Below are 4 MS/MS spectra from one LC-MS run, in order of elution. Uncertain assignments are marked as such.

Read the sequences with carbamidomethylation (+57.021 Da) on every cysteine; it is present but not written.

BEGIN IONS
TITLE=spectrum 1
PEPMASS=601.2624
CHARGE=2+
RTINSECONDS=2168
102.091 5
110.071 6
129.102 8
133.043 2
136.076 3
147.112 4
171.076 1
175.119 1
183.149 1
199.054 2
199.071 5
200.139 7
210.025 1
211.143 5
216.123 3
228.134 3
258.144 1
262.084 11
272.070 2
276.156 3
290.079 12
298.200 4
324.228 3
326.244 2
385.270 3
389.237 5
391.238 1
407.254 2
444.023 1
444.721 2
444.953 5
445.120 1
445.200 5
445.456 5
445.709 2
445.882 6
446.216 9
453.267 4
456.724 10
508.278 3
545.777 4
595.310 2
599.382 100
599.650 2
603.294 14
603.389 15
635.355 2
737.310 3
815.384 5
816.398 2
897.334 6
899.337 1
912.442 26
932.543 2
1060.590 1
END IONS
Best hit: CEPGYSPTYK
Certainty: secure, 99%
Peaks accounted for: {"y1-H2O": 129.102, "a1": 133.043, "imm Y": 136.076, "y1": 147.112, "a2": 262.084, "b2-H2O": 272.070, "b2": 290.079, "y8++": 456.724, "y4": 508.278, "y5": 595.310, "y7": 815.384, "y8": 912.442}

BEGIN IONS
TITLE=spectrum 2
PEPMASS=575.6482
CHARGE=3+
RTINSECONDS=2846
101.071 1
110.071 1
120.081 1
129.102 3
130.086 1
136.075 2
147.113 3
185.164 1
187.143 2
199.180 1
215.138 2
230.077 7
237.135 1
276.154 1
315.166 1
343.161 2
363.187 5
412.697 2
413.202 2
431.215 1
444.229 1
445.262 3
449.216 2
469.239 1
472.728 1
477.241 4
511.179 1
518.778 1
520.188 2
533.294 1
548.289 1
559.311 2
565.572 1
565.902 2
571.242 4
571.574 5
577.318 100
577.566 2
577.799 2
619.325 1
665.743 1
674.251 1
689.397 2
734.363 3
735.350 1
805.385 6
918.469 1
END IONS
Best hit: DKSQIHDIVLVGGSTR
Certainty: uncertain, 40%
Peaks accounted for: {"imm Q": 101.071, "imm H": 110.071, "b7++": 412.697, "b8++": 469.239, "y5": 477.241, "b9++": 518.778, "y11++": 577.318, "y7": 689.397}

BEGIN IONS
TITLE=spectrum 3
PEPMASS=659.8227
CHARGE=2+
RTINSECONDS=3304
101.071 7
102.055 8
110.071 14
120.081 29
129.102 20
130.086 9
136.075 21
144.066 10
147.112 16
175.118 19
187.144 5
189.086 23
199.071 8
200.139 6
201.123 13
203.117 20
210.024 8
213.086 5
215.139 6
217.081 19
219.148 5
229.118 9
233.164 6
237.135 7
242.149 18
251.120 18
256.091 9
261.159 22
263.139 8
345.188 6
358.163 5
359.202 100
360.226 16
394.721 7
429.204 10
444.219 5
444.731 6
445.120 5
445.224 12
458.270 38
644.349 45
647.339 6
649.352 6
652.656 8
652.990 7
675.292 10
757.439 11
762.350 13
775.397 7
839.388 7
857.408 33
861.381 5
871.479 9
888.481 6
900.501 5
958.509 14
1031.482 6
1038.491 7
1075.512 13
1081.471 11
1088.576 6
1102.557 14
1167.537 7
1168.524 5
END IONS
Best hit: DTGSSNLWVPSR
Certainty: secure, 99%
Peaks accounted for: {"y1": 175.118, "a2": 189.086, "b2-H2O": 199.071, "b2": 217.081, "b3-H2O": 256.091, "y3": 359.202, "y4": 458.270, "y5": 644.349, "b7": 675.292, "y6": 757.439, "y7": 871.479, "y8": 958.509, "y10": 1102.557}

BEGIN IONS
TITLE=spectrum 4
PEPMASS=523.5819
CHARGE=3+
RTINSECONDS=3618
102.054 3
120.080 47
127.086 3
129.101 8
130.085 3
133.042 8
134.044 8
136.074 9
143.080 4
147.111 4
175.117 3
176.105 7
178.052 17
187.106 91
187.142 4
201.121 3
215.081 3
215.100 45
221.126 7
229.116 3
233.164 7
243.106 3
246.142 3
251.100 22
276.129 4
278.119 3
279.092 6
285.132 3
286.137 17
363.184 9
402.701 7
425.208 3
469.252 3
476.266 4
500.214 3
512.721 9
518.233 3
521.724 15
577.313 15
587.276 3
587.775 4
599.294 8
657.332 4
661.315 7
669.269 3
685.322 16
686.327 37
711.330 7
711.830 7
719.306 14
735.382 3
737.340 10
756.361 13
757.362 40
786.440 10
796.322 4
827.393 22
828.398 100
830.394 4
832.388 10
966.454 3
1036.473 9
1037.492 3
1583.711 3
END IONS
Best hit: FTFHADICTLSEK
Certainty: secure, 99%
Peaks accounted for: {"imm E": 102.054, "imm F": 120.080, "y1-H2O": 129.101, "y1-NH3": 130.085, "imm C(cam)": 133.042, "y1": 147.111, "a2": 221.126, "y3": 363.184, "y4": 476.266, "y5": 577.313, "y10++": 587.276, "y10++ iso1": 587.775, "y12++": 711.330, "y12++ iso1": 711.830, "b6": 719.306, "y6": 737.340, "b7": 832.388}

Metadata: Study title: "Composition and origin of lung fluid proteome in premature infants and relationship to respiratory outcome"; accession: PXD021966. Organism(s): Homo sapiens. Recorded for this sample: material: tracheal aspirate; clinical group: intubated premature infant with lung injury. The protease used was trypsin. MS instrument: Q Exactive | fragmentation: HCD.